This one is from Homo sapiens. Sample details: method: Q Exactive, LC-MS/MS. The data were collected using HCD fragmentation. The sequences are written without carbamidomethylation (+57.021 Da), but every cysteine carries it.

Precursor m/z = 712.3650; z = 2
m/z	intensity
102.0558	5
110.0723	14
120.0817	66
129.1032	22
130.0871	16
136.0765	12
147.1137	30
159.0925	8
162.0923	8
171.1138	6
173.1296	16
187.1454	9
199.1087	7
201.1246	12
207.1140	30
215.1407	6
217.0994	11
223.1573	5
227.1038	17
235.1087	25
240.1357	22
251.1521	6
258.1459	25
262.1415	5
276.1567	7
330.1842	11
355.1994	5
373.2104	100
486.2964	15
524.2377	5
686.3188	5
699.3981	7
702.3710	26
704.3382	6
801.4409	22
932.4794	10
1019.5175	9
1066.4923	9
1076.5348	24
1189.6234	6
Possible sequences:
  FSLGSMVSEIPEK (almost certain)
Modifications: none
Precursor mass error: +6.3 ppm
Share of listed intensity explained: 80%
Bonds covered: 10 of 12
Measured neutral mass: 1422.715 Da
Explained peaks: 102.06 [imm E], 120.08 [imm F], 129.10 [y1-H2O], 130.09 [y1-NH3], 147.11 [y1], 171.11 [int(LG)], 173.13 [int(SL-CO)], 199.11 [int(PE-CO)], 201.12 [int(SL)], 207.11 [a2], 217.10 [b2-H2O], 227.10 [int(PE)], 235.11 [b2], 258.15 [y2-H2O], 276.16 [y2], 330.18 [b3-H2O], 355.20 [y3-H2O], 373.21 [y3], 486.30 [y4], 702.37 [y6], 801.44 [y7], 932.48 [y8], 1019.52 [y9], 1076.53 [y10], 1189.62 [y11]